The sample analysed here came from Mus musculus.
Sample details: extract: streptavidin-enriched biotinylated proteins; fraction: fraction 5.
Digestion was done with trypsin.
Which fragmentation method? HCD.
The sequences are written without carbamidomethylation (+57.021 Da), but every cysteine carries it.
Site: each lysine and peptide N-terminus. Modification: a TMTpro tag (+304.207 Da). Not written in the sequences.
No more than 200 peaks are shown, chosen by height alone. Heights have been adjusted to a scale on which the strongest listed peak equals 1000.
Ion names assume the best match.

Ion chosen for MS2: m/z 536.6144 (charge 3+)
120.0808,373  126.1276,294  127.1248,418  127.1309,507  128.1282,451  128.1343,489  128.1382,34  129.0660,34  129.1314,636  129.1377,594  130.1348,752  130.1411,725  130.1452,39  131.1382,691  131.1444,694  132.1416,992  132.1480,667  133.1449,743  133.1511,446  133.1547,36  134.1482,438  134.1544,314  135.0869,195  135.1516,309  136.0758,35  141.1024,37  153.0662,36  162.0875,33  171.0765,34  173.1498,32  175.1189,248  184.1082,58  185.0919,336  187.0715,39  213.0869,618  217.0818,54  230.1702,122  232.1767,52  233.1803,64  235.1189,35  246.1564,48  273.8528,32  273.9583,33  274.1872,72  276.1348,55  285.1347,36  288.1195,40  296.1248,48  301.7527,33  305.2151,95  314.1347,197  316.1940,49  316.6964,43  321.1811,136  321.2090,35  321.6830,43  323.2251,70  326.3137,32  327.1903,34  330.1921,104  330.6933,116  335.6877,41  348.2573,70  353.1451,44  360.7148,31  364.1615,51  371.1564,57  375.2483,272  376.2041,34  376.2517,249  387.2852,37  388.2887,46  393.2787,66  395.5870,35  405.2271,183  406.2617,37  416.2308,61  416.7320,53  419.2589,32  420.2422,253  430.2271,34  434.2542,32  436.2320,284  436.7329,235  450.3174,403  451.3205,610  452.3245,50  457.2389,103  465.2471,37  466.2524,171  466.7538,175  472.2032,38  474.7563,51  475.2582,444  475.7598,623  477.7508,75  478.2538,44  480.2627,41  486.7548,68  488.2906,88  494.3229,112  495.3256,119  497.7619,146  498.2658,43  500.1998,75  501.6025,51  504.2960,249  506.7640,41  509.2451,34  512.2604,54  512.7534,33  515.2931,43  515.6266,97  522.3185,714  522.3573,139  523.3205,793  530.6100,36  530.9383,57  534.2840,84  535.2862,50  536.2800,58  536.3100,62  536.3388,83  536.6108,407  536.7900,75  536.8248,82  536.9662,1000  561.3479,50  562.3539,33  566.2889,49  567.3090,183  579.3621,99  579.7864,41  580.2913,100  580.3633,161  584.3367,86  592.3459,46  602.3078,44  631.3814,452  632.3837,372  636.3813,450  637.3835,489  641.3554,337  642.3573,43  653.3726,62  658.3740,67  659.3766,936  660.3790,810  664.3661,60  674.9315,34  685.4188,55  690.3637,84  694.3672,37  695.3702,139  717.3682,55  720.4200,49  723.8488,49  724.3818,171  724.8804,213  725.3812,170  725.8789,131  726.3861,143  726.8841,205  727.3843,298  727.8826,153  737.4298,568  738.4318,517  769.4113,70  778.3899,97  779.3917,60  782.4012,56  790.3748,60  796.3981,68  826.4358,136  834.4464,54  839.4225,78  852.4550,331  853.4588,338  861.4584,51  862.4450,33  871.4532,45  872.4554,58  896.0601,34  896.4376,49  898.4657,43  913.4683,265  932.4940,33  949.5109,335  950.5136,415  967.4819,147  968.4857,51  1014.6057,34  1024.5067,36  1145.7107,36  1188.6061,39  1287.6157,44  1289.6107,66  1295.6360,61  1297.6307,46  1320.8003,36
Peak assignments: 132.1416: reporter | 130.1348: reporter | 133.1449: reporter | 130.1411: reporter | 131.1444: reporter | 131.1382: reporter | 132.1480: reporter | 129.1314: reporter | 129.1377: reporter | 127.1309: reporter | 128.1343: reporter | 128.1282: reporter | 133.1511: reporter | 134.1482: reporter | 127.1248: reporter | 536.6108: precursor^3 | 120.0808: immonium F | 641.3554: y5 | 134.1544: reporter | 135.1516: reporter | 126.1276: reporter | 913.4683: y8 | 420.2422: b1 | 504.2960: y4 | 175.1189: y1 | 567.3090: b2 | 405.2271: y3 | 967.4819: b6 | 695.3702: b3 | 826.4358: y7 | 321.1811: y5^2 | 457.2389: y8^2 | 305.2151: whole tag | 839.4225: b5 | 274.1872: y2 | 769.4113: y6 | 530.9383: precursor-NH3^3 | 782.4012: b4 | 717.3682: b10^2 | 512.2604: y9-H2O^2 | 968.4857: b6 iso1 | 896.4376: y8-NH3 | 602.3078: b8^2 | 321.6830: y5^2 iso1 | 642.3573: y5 iso1 | 130.1452: reporter | 133.1547: reporter | 1024.5067: y9-NH3 | 530.6100: precursor-H2O^3 | 128.1382: reporter | 512.7534: y9-NH3^2
Leading candidate: DFQSGQHVMVR, 0.99
Chemical formula: C63[13C]7H111N19[15N]2O20S
Precursor error: +0.2 ppm
Intensity explained: 40%
Backbone bonds with an ion: 10 of 10
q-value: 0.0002
Protein's organism: Mus musculus
Observed mass: 1606.821 Da